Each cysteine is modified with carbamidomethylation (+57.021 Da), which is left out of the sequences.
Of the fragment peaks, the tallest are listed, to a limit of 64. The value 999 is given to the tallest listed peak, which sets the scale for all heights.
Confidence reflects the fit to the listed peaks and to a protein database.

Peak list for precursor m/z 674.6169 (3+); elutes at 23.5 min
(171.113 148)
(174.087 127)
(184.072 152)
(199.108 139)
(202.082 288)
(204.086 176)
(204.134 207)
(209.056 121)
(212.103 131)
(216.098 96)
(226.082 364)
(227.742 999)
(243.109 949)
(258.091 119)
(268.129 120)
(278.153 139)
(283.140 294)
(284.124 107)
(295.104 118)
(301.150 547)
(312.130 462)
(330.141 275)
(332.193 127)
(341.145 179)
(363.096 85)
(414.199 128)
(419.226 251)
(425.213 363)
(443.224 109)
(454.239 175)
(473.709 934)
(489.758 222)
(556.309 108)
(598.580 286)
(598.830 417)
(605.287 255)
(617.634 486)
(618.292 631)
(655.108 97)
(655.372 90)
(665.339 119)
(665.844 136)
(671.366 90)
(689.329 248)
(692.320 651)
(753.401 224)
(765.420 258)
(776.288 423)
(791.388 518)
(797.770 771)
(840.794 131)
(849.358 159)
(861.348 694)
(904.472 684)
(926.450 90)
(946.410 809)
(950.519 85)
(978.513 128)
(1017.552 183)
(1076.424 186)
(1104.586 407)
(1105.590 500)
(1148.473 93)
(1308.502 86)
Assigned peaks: y(2) +MK at 278.15 | y(5) +PNE at 618.29 | y(6) +A at 689.33 | y(7) +C at 849.36 | y(8) +P at 946.41 | y(8)²⁺ at 473.71 | y(10) +SD at 1148.47 | y(11) +C at 1308.50 | y(15)²⁺ at 861.35 | b(2) +NS at 202.08 | b(3) +V at 301.15 | b(10) at 1076.42 | b(2)-H2O at 184.07 | b(3)-H2O at 283.14 | b(3)-NH3 at 284.12 | a(2) at 174.09 | internal PNE at 341.15 | internal CSD at 363.10 | internal PTSQ at 414.20
Proposed peptide: NSVPTSQCSDPCAPNEMK (prob. 0.99)
PTMs: only the fixed ones
Molecular formula: C79H128N24O32S3
Calculated mass: 2020.8289 Da
Precursor mass error: +0.0 ppm
Share of listed intensity explained: 31%
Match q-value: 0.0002
Measured neutral mass: 2020.829 Da
Residues whose order the peaks leave open: N1-S2, P4-Q7, S9-D10, P14-E16, M17-K18
Probably co-isolated: NQSIIVSGESGAGK/2 at m/z 673.85, with y(2) at 204.13 | b(2) at 243.11 | b(3) at 330.14 | y(4) at 332.19 | y(5) at 419.23 | b(4) at 443.22 | b(5) at 556.31 | y(7) at 605.29 | b(6) at 655.37 | y(8) at 692.32 | y(9) at 791.39 | y(10) at 904.47 | y(11) at 1017.55 | y(12) at 1104.59

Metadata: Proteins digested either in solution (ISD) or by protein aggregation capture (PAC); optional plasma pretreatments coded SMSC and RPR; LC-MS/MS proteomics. Proteolytic enzyme: trypsin. The technique used to fragment the peptides was HCD.